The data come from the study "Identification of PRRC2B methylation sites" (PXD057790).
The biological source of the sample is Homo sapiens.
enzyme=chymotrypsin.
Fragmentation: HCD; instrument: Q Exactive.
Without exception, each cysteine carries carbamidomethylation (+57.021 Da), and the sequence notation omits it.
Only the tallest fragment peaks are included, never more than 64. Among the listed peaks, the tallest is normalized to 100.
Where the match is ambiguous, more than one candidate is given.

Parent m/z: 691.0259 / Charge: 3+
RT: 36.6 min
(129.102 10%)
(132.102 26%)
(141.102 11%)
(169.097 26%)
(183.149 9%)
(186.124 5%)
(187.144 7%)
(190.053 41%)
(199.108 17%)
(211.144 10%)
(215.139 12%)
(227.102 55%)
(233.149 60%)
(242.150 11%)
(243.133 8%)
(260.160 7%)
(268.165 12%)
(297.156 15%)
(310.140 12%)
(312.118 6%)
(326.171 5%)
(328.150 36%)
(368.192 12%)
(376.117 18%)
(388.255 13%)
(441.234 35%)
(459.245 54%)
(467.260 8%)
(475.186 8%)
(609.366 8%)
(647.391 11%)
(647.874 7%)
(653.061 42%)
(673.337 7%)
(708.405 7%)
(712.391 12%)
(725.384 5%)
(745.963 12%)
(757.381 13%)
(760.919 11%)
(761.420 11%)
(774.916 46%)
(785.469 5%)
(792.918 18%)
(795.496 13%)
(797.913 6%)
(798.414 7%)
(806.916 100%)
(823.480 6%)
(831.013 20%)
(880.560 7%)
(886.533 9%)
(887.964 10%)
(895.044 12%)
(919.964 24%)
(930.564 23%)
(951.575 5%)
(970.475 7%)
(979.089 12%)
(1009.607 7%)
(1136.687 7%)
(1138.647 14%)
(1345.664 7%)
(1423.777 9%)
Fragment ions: 132.102 y1, 233.149 y2, 459.245 y4, 190.053 b1, 376.117 b3, 475.186 b4, 1345.664 b11, 673.337 b11++, 757.381 b13++, 806.916 b14++, 919.964 b16++, 215.139 y2-H2O, 441.234 y4-H2O, 312.118 b3-CH4SO, 797.913 b14-H2O++, 141.102 internal PA-CO, 169.097 internal PA, 199.108 internal PE-CO, 227.102 internal PE, 268.165 internal VPA, 310.140 internal PET-H2O, 326.171 internal EVP, 328.150 internal PET, 798.414 b14-H2O++ isotope
Sequence: (+42.01)-M(+15.99)EGVEEKKKEVPAVPETL
Reliability: good
Chemical formula: C90H151N21O32S | Theoretical neutral mass: 2070.0555 Da | Precursor mass error: +0.2 ppm | Taxon: Homo sapiens | Precursor neutral mass: 2070.056 Da | Order taken from the database: E2-G3, E5-V11, P12-A13, P15-E16
Probable second peptide in the scan: IPAQAVGAIIGKKGQHIKQL, 3+, precursor 690.76. Ions: 211.144 b2, 260.160 y2, 388.255 y3, 708.405 b8, 823.480 y7, 951.575 y8, 1136.687 y10